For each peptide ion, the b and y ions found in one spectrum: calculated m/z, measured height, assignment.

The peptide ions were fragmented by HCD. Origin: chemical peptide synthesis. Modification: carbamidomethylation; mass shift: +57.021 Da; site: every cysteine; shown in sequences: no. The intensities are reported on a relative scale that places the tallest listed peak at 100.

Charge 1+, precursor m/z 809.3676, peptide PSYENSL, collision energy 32
ion 185.092: 59 b2
ion 219.134: 10 y2
ion 333.177: 10 y3
ion 348.155: 54 b3
ion 462.219: 5 y4
ion 477.198: 100 b4
ion 591.241: 27 b5
ion 678.273: 17 b6

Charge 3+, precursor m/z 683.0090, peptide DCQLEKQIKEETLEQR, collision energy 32
ion 175.119: 21 y1
ion 276.065: 58 b2
ion 303.178: 57 y2
ion 323.680: 1 y5^2
ion 404.123: 43 b3
ion 432.220: 24 y3
ion 451.705: 4 b7^2
ion 452.722: 1 y7^2
ion 516.770: 36 y8^2
ion 517.208: 16 b4
ion 545.304: 25 y4
ion 572.295: 2 b9^2
ion 573.312: 10 y9^2
ion 636.816: 17 b10^2
ion 637.341: 18 y10^2
ion 646.250: 13 b5
ion 646.352: 55 y5
ion 701.388: 47 y11^2
ion 751.861: 3 b12^2
ion 765.910: 46 y12^2
ion 774.345: 6 b6
ion 775.394: 64 y6
ion 808.403: 2 b13^2
ion 822.452: 63 y13^2
ion 872.925: 3 b14^2
ion 886.481: 37 y14^2
ion 902.404: 28 b7
ion 904.437: 100 y7
ion 1015.488: 25 b8
ion 1032.532: 40 y8
ion 1143.583: 2 b9
ion 1145.616: 14 y9
ion 1273.675: 6 y10

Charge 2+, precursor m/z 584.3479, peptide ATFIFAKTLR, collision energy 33
ion 173.092: 14 b2
ion 175.119: 12 y1
ion 288.203: 3 y2
ion 294.695: 2 y5^2
ion 320.160: 17 b3
ion 368.229: 24 y6^2
ion 389.251: 11 y3
ion 424.771: 22 y7^2
ion 433.245: 7 b4
ion 498.305: 26 y8^2
ion 517.346: 18 y4
ion 548.829: 11 y9^2
ion 588.383: 45 y5
ion 735.451: 100 y6
ion 848.535: 31 y7
ion 995.604: 18 y8
ion 1096.651: 1 y9

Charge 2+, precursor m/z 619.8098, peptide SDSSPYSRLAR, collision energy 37
ion 175.119: 32 y1
ion 203.066: 24 b2
ion 246.156: 5 y2
ion 290.098: 12 b3
ion 359.240: 5 y3
ion 431.748: 20 y7^2
ion 475.264: 9 y8^2
ion 515.341: 1 y4
ion 518.780: 100 y9^2
ion 576.294: 3 y10^2
ion 602.373: 1 y5
ion 765.437: 2 y6
ion 862.489: 8 y7
ion 880.380: 4 b8
ion 993.464: 2 b9
ion 1064.501: 6 b10

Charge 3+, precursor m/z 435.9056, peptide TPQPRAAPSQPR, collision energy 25
ion 199.108: 7 b2
ion 272.172: 4 y2
ion 292.661: 14 y5^2
ion 327.166: 2 b3
ion 361.701: 11 b7^2
ion 400.230: 2 y3
ion 487.262: 5 y4
ion 490.275: 100 y9^2
ion 554.305: 79 y10^2
ion 584.315: 18 y5
ion 602.831: 74 y11^2
ion 722.394: 4 b7

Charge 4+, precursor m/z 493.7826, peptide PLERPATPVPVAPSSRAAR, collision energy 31
ion 175.119: 3 y1
ion 211.144: 2 b2
ion 332.692: 1 b6^2
ion 337.861: 14 y10^3
ion 372.709: 4 y7^2
ion 383.216: 8 b7^2
ion 408.228: 9 y8^2
ion 431.743: 10 b8^2
ion 457.762: 7 y9^2
ion 481.277: 2 b9^2
ion 506.288: 100 y10^2
ion 555.823: 3 y11^2
ion 587.995: 8 y17^3
ion 604.349: 7 y12^2
ion 625.690: 11 y18^3
ion 664.378: 2 b6
ion 744.411: 2 y7
ion 765.425: 16 b7
ion 815.448: 1 y8
ion 961.547: 5 b9